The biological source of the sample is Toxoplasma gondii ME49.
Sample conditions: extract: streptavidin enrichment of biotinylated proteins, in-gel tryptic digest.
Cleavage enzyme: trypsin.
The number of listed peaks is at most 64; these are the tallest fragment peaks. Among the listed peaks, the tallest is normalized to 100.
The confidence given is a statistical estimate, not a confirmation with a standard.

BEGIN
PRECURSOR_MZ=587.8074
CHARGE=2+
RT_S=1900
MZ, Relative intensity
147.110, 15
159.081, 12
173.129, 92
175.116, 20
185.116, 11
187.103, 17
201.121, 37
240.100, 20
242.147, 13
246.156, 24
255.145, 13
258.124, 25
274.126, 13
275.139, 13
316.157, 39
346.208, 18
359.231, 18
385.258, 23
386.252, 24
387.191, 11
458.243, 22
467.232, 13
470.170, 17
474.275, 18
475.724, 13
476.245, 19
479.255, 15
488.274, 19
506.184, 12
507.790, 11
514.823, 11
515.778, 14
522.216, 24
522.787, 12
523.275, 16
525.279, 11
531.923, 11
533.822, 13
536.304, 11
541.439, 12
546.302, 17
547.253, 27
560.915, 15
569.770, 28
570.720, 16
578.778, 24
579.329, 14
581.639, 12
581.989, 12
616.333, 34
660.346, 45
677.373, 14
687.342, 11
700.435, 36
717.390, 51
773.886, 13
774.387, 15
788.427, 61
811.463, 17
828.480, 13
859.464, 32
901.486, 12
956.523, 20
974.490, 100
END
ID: SLDAATQELAR
Match confidence: very high
Modifications: none | Error: +1.1 ppm | Bond coverage: 8 of 10 | From protein: Uncharacterized protein (TGME49_223760, S8EX17) | Neutral mass: 1173.600 Da | Order taken from the database: S1-L2, E8-L9
Peak identities: {"y9": 974.490, "a2": 173.129, "y7": 788.427, "y6": 717.390, "b2": 201.121, "y5": 616.333, "y8": 859.464, "y2": 246.156, "y1": 175.116, "y4": 488.274, "b4": 387.191, "b7": 687.342}